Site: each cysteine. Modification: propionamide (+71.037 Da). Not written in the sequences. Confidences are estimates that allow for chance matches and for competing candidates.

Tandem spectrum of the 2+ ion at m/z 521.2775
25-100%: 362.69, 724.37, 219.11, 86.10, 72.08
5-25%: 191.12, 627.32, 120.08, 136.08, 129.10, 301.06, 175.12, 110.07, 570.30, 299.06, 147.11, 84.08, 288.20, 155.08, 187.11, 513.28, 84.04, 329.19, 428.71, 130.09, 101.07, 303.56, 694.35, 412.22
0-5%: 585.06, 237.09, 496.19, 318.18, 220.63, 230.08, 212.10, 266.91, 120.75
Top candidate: AFVPGGPSPGR
P(correct): 99%
Mods: none
Theoretical neutral mass: 1040.5403 Da
Mass error: +0.1 ppm
Bonds covered: 7 of 10
Protein: Putative phospholipase B-like 2 (PLBD2, Q2KIY5)
Taxon: Bos taurus
Precursor neutral mass: 1040.540 Da
Order not fixed by the main ion series: A1-F2, P7-S8, P9-G10
What each peak is: 175.12 y1 | 329.19 y3 | 513.28 y5 | 570.30 y6 | 627.32 y7 | 724.37 y8 | 362.69 y8++ | 412.22 y9++ | 219.11 b2 | 318.18 b3 | 191.12 a2 | 155.08 internal PG | 212.10 internal PGG | 72.08 immonium V | 120.08 immonium F

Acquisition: The sample originates from Bos taurus. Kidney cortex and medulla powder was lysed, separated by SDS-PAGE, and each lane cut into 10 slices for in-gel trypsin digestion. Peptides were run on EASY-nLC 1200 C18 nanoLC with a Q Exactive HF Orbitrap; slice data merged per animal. Sample conditions: strain: German Holstein; material: kidney cortex and medulla; medium: total mixed ration, 15% crude protein. The peptides result from digestion with trypsin. The peptides were measured on Q Exactive HF.